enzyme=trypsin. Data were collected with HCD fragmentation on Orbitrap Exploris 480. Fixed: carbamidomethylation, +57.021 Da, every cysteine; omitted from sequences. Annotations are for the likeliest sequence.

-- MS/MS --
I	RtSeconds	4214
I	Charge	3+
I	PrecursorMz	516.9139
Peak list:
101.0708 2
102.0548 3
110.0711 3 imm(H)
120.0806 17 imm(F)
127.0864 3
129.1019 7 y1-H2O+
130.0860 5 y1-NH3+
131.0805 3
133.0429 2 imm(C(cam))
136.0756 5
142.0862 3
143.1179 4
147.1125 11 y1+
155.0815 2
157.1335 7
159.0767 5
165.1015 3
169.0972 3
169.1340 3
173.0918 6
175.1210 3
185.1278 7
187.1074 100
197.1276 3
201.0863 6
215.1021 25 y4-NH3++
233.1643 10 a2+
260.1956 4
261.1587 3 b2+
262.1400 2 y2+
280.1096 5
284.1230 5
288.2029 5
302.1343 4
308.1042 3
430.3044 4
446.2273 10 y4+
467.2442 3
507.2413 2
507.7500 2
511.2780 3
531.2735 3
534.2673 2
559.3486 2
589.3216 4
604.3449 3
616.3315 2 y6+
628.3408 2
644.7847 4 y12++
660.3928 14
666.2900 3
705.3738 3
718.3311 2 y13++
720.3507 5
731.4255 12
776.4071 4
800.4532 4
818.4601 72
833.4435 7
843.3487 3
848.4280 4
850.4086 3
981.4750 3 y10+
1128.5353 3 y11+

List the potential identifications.
  IFCFGNGHGLPSDK: 0.99
Apparently also in the isolation window: DVSATEGILK [z=2] - y2+ 260.1956, b3+ 302.1343, y4+ 430.3044, y5+ 559.3486, y6+ 660.3928, y7+ 731.4255, y8+ 818.4601